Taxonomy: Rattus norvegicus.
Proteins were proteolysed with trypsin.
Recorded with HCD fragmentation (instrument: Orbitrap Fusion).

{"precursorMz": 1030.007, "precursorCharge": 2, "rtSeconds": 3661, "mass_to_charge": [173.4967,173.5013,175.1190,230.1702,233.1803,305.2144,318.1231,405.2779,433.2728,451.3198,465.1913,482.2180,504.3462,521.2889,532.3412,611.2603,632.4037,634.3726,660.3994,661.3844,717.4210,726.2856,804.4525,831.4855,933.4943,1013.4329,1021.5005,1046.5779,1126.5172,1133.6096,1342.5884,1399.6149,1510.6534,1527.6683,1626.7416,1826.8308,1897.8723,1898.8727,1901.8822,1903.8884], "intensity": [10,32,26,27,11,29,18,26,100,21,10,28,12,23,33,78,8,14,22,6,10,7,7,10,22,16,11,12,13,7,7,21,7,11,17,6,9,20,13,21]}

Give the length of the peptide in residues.
Residue count: 15.

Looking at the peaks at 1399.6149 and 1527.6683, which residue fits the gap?
Spacing 128.0534 -> glutamine (Q), residue mass 128.0586.

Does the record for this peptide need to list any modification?
Yes, modified as follows: a TMTpro tag on the N-terminus and carbamidomethylation on C14.

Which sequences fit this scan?
[TMTpro]-QVQGSEISSIDEFC[Carbamidomethyl]R
Match confidence: 0.99

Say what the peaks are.
175.1190 y_1; 482.2180 y_3; 611.2603 y_4; 726.2856 y_5; 1013.4329 y_8; 1126.5172 y_9; 1342.5884 y_11; 1399.6149 y_12; 1527.6683 y_13; 1626.7416 y_14; 433.2728 b_1; 532.3412 b_2; 660.3994 b_3; 717.4210 b_4; 804.4525 b_5; 933.4943 b_6; 1046.5779 b_7; 1133.6096 b_8; 318.1231 y_2-NH3; 465.1913 y_3-NH3; 1510.6534 y_13-NH3; 405.2779 a_1; 504.3462 a_2; 632.4037 a_3; 1021.5005 prec-NH3(2+); 305.2144 cleaved tag

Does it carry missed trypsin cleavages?
Zero.

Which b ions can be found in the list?
b1, b2, b3, b4, b5, b6, b7 and b8.

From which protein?
Vacuolar protein sorting-associated protein 28 homolog (Vps28, B5DEN9), residues 90 to 104 (other genes whose proteins hold it: 1).

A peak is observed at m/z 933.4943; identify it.
m/z 933.4943 is assigned as b_6, that is, the first 6 residues (QVQGSE), charge 1+.